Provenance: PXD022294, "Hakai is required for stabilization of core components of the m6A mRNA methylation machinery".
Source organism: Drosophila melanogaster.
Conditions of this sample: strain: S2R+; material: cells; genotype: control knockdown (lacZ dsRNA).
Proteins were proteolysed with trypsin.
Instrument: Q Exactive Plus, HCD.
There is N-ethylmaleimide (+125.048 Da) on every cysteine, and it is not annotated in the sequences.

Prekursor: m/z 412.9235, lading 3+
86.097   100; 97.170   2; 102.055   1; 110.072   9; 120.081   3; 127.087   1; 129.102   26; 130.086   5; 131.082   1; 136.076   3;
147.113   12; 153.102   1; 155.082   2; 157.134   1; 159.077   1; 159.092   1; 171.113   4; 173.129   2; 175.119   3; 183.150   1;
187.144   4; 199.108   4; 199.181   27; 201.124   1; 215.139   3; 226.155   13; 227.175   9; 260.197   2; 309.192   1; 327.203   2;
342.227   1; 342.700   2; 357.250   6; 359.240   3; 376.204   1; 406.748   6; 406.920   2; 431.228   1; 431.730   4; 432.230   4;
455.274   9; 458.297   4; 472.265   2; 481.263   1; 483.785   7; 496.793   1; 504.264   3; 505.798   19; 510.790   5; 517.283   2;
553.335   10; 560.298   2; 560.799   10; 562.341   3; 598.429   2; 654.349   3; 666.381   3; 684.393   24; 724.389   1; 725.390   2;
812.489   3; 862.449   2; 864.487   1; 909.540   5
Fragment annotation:
- 86.097: L/I immonium
- 102.055: E immonium
- 129.102: y1-H2O
- 130.086: y1-NH3
- 147.113: y1
- 171.113: internal TP-CO
- 187.144: internal LT-CO
- 199.108: internal TP
- 199.181: a2
- 215.139: internal LT
- 226.155: internal PK
- 227.175: b2
- 260.197: y2
- 309.192: internal TPK-H2O
- 327.203: internal TPK
- 342.700: y6(2+)
- 357.250: y3
- 406.748: y7(2+)
- 406.920: prec-H2O(3+)
- 455.274: y8(2+)
- 458.297: y4
- 496.793: y9-H2O(2+)
- 505.798: y9(2+)
- 553.335: y10-H2O(2+)
- 562.341: y10(2+)
- 666.381: y6-H2O
- 684.393: y6
- 812.489: y7
- 909.540: y8
Shortlist:
1. ILTPKPETPLK - secure
Theoretical neutral mass: 1235.7489 Da; Share of listed intensity explained: 77%; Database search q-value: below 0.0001; Protein match: Protein slender lobes (sle, Q8INM3); Residues: 528-538